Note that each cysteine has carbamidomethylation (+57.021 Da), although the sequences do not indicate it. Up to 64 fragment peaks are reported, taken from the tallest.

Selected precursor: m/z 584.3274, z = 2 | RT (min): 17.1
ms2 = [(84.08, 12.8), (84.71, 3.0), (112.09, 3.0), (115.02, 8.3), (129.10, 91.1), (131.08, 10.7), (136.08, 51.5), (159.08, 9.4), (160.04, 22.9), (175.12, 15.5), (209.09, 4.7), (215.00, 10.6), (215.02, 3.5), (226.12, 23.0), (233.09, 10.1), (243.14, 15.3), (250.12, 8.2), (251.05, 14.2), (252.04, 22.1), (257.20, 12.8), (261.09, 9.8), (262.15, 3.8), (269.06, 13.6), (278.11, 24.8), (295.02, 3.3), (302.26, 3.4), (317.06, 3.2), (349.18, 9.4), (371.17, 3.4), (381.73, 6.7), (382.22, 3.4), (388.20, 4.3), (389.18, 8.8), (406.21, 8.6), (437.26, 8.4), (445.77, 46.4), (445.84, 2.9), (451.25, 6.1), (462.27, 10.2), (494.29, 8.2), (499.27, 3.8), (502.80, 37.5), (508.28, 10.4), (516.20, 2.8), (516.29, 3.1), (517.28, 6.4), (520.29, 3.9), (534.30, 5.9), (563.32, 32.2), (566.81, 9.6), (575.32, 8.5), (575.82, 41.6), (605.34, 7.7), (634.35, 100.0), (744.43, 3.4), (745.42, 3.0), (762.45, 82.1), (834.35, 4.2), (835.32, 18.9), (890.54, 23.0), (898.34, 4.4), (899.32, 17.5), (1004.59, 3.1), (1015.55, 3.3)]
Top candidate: YNKKATLSSR
Reliability: 99%
Other contenders: -
Modifications: none
Chemical formula: C50H86N16O16
Error: -0.4 ppm
Matched intensity: 64%
Backbone bonds with an ion: 9 of 9
From protein: Histone H2B (Esi_0037_0094, D7FWI8)
Residues: 75-84
Observed mass: 1166.640 Da
Residues the ladder does not order: none
Peak assignments: 175.12: y1 | 262.15: y2 | 349.18: y3 | 462.27: y4 | 563.32: y5 | 634.35: y6 | 762.45: y7 | 381.73: y7^2 | 890.54: y8 | 445.77: y8^2 | 1004.59: y9 | 502.80: y9^2 | 278.11: b2 | 406.21: b3 | 534.30: b4 | 605.34: b5 | 744.43: y7-H2O | 745.42: y7-NH3 | 437.26: y8-NH3^2 | 494.29: y9-NH3^2 | 261.09: b2-NH3 | 388.20: b3-H2O | 389.18: b3-NH3 | 516.29: b4-H2O | 517.28: b4-NH3 | 250.12: a2 | 575.32: parent-H2O^2 | 575.82: parent-NH3^2 | 243.14: internal NK | 257.20: internal KK | 84.08: immonium K-NH3 | 112.09: immonium R-NH3 | 136.08: immonium Y

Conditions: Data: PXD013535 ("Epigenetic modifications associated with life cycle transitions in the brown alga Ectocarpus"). Sample from Ectocarpus siliculosus. Experimental condition: strain: Ec32; material: histones from isolated nuclei; extract: acid-extracted histones, SDS-PAGE gel band, protease digest. Digest: trypsin. MS instrument: Q Exactive HF-X | fragmentation: HCD.